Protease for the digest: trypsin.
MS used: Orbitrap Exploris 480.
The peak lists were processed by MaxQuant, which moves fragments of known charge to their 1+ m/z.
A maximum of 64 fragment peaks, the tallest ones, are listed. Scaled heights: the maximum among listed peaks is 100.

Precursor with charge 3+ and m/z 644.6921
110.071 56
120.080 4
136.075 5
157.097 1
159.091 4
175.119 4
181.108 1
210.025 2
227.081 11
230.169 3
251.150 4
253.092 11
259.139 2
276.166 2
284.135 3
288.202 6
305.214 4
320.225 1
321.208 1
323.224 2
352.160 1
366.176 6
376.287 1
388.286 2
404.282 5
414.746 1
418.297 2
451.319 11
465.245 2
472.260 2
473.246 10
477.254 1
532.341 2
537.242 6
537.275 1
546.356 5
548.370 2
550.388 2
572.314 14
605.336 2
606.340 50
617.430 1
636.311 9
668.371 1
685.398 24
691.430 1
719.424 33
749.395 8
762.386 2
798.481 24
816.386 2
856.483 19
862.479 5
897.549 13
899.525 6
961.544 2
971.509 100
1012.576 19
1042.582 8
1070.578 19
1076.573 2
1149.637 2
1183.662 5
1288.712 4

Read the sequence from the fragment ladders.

The precursor is at m/z 644.6921, its charge is 3+, and its neutral mass is 1931.054 Da.

With water plus a proton (19.018) as the starting point, the y ladder from the C-terminus reads:
y1 175.119: +156.101 = R
y2 276.166: +101.047 = T
y ion 537.242: +261.076 = a mass that would fit C(+57.02) + T, or M(+15.99) + N
y ion 636.311: +99.069 = V
y ion 749.395: +113.084 = L/I
y ion 862.479: +113.084 = L/I
y ion 961.544: +99.065 = V
y ion 1076.573: +115.029 = D
From the end of the y ladder to the whole peptide (MH+): 855.49 = residues not identified by this step

b series, reading in from the N-terminus, initial value a proton (1.007):
b1 404.282: +403.275 = V with the terminal +304.21
b3 606.340: +202.058 = a mass that would fit A + M, or D + S
b4 719.424: +113.084 = L/I
b5 856.483: +137.059 = H
b6 971.509: +115.026 = D
b7 1070.578: +99.069 = V
b8 1183.662: +113.084 = L/I

These steps get as far as [TMTpro]-V<gap 202.058>LHDVLLV<gap 261.076>TR, leaving the gaps open. I and L are not distinguished.

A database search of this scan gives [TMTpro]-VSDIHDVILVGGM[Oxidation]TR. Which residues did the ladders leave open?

Gap 202.058 -> SD (202.059)
Gap 261.076 -> GGM[Oxidation] (261.078)
Its calculated mass is 1931.047 Da, and the precursor gives 1931.054.

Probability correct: 0.99
Peaks accounted for: {"971.509": "b6", "110.071": "immonium H", "606.340": "b3", "719.424": "b4", "798.481": "y8-CH4SO", "685.398": "y7-CH4SO", "1070.578": "b7", "1012.576": "y10-CH4SO", "856.483": "b5", "572.314": "y6-CH4SO", "897.549": "y9-CH4SO", "253.092": "internal HD", "473.246": "y5-CH4SO", "636.311": "y6", "1042.582": "a7", "749.395": "y7", "366.176": "internal DIH", "537.242": "y5", "1183.662": "b8", "862.479": "y8", "404.282": "b1", "175.119": "y1", "305.214": "tag ion", "251.150": "internal IH", "259.139": "y2-NH3", "465.245": "internal IHDV", "276.166": "y2", "1076.573": "y10", "961.544": "y9", "1149.637": "y11-CH4SO", "376.287": "a1", "691.430": "a4", "157.097": "internal VG", "352.160": "internal HDV", "477.254": "b6-H2O++"}